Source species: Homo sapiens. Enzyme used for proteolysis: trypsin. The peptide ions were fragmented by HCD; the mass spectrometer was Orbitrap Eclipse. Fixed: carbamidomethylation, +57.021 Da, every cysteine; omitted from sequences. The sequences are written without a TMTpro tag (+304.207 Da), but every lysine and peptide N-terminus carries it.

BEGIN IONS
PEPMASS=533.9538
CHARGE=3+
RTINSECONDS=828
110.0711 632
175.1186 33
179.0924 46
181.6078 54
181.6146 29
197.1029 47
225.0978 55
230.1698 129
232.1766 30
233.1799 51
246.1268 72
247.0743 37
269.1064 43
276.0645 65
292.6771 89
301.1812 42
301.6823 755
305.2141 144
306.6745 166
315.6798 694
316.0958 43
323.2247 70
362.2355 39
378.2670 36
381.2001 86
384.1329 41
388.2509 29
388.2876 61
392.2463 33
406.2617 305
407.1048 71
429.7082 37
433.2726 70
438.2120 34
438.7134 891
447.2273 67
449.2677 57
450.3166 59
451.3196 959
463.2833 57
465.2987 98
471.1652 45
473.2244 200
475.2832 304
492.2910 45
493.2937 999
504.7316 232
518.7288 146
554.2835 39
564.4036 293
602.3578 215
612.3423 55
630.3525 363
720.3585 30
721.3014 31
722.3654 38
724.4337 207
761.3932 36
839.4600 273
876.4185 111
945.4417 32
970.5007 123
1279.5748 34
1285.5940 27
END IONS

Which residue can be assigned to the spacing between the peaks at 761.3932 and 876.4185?
Gap: 115.0253 | Match: aspartate (D) | Residue mass: 115.0269

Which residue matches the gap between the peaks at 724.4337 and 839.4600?
Observed 115.0263, residue mass 115.0269, matched to aspartate (D).

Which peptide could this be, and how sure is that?
TSHMDCIK (near certain, 99%)

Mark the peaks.
110.0711 → imm. H
197.1029 → int(SH-28)
225.0978 → int(SH)
247.0743 → int(MD)
269.1064 → int(HM)
276.0645 → int(DC)
305.2141 → whole tag
306.6745 → b3-18^2
315.6798 → b3^2
378.2670 → a1
381.2001 → b4^2
384.1329 → int(HMD)
406.2617 → b1
407.1048 → int(MDC)
429.7082 → b5-18^2
438.7134 → b5^2
451.3196 → y1
465.2987 → a2
471.1652 → int(SHMD)
475.2832 → b2-18
493.2937 → b2
518.7288 → b6^2
554.2835 → y6^2
564.4036 → y2
602.3578 → a3
612.3423 → b3-18
630.3525 → b3
724.4337 → y3
761.3932 → b4
839.4600 → y4
876.4185 → b5
970.5007 → y5

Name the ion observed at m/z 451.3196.
The ion y1 gives the peak at m/z 451.3196; it corresponds to the last residue (K), charge 1+.

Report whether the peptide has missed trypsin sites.
No site was missed.

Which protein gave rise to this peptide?
Serotransferrin (TF, Q29443, Bos taurus), residues 61 to 68.